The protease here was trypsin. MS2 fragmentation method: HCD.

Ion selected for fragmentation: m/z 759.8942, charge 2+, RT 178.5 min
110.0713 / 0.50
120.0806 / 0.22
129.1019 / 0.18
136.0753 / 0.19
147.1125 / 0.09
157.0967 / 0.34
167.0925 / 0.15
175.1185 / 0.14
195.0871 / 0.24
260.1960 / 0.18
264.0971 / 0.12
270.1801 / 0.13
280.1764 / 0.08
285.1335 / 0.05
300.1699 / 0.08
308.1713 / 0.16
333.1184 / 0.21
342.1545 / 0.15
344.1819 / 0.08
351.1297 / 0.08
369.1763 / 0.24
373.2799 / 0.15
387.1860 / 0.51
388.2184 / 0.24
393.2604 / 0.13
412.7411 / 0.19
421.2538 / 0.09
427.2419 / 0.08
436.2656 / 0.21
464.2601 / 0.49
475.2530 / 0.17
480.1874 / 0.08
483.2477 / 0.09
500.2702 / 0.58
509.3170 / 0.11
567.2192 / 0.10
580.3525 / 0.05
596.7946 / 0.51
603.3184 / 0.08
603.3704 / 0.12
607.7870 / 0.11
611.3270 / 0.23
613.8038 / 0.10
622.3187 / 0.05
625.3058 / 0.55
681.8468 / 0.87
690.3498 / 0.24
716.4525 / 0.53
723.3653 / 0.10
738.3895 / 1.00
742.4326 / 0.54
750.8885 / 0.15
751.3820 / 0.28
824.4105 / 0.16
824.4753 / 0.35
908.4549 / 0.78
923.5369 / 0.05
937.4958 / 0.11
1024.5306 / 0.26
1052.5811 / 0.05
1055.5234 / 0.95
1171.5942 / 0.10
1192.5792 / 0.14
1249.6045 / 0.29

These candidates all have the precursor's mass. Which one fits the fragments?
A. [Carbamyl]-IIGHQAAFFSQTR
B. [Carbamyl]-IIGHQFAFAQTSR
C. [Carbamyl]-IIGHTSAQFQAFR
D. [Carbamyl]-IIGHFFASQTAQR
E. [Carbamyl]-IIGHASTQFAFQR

Best fit: D
Matched b and y ions stand at 11 for A, 10 for B, 11 for C, 14 for D and 12 for E.

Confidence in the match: high
Fragment annotation: immonium H (110.0713), immonium F (120.0806), a_1+ (129.1019), b_1+ (157.0967), internal-GH-CO (167.0925), y_1+ (175.1185), internal-GH (195.0871), b_2+ (270.1801), internal-HF (285.1335), internal-IGH (308.1713), internal-GHF (342.1545), a_4+ (436.2656), b_4+ (464.2601), y_10++ (596.7946), y_5+ (603.3184), b_5+ (611.3270), y_11++ (625.3058), y_12++ (681.8468), y_6+ (690.3498), parent-H2O++ (750.8885), parent-NH3++ (751.3820), y_8+ (908.4549), y_9+ (1055.5234), y_10+ (1192.5792), y_11+ (1249.6045)